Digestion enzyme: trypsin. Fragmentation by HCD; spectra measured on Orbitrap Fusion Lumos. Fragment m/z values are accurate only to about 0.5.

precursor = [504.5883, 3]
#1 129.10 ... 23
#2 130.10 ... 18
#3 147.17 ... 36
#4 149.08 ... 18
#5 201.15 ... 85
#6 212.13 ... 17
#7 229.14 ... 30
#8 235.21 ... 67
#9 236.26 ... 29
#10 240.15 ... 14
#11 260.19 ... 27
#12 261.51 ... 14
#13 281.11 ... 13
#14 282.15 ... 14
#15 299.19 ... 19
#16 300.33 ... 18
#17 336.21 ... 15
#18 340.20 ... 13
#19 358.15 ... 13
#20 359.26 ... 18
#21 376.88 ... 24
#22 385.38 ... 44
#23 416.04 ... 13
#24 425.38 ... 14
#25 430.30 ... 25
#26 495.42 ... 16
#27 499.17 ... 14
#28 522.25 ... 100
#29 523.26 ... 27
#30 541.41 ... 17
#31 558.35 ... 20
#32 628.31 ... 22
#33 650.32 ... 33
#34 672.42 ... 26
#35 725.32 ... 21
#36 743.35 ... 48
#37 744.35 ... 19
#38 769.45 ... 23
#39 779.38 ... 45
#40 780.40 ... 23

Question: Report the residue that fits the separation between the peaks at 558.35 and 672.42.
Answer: The residue mass of asparagine (N) is 114.04, which matches the gap of 114.07.

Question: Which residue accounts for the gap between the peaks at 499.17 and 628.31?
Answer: The difference is 129.14, which corresponds to glutamate (E), residue mass 129.04.

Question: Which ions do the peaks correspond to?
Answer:
  129.10 y1-H2O
  147.17 y1
  235.21 b2
  260.19 y2
  336.21 b3
  359.26 y3
  385.38 y7++
  430.30 y4
  499.17 b4
  558.35 y5
  628.31 b5
  672.42 y6
  725.32 b6-H2O
  743.35 b6
  744.35 b6 M+1
  769.45 y7

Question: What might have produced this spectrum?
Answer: PHTYEDPNQAVLK
Chance of being right: 0.99
Alternative assignments: n/a

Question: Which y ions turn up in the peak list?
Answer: y1, y2, y3, y4, y5, y6 and y7.

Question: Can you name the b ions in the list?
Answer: b2, b3, b4, b5 and b6.